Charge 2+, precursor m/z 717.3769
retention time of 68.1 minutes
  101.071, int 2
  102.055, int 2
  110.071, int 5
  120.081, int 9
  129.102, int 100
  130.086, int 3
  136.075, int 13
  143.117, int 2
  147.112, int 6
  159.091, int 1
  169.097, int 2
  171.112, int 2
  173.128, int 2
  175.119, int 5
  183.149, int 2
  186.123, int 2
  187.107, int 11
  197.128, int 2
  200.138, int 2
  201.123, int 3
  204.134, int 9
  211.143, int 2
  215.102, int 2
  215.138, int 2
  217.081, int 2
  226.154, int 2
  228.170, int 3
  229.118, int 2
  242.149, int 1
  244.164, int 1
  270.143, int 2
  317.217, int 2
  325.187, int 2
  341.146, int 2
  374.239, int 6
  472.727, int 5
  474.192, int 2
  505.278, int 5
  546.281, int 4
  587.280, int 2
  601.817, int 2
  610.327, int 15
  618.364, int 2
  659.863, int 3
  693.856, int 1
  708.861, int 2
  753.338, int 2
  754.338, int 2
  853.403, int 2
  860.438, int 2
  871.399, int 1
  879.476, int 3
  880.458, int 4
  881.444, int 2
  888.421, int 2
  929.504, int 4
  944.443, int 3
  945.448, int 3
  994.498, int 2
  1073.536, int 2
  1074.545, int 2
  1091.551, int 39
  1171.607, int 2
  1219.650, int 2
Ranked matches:
1. DVKPDNFLMGLGK (confident, 99%)
Theoretical neutral mass: 1432.7384 Da; Intensity explained: 70%; Cleavages seen: 11 of 12; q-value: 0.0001; Order not shown by the fragments: N6-F7
Labelled peaks: imm. F = 120.081, y1-H2O = 129.102, y1-NH3 = 130.086, y1 = 147.112, y2-H2O = 186.123, a2 = 187.107, y2 = 204.134, b2 = 215.102, y3 = 317.217, b3-H2O = 325.187, y4 = 374.239, y5 = 505.278, y10 2+ = 546.281, internal PDNFL = 587.280, y11-NH3 2+ = 601.817, y11 2+ = 610.327, y6 = 618.364, y12 2+ = 659.863, prec-NH3 2+ = 708.861, y8 = 879.476, y9 = 994.498, y10-H2O = 1073.536, y10-H2O 13C = 1074.545, y10 = 1091.551, y11 = 1219.650

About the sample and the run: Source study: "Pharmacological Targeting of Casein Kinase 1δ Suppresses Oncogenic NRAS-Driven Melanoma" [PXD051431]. The specimen is from Homo sapiens. The study asks how oncogenic NRAS Q61 mutants are stabilised in melanoma and identifies CK1δ and the deubiquitinase USP46 as regulators. Tandem affinity purification coupled to mass spectrometry was used to find interactors of FLAG-S-tagged NRAS Q61R and USP46, compared with an empty vector control, in melanoma cells. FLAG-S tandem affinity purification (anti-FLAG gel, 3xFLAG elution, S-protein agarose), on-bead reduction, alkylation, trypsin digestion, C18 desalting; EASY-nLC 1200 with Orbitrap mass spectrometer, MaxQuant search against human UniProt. The sample: material: cells; treatment: bait: FLAG-S-USP46; extract: tandem affinity purification (anti-FLAG then S-protein). Proteolytic enzyme: trypsin. Acquisition details: instrument Q Exactive, fragmentation HCD.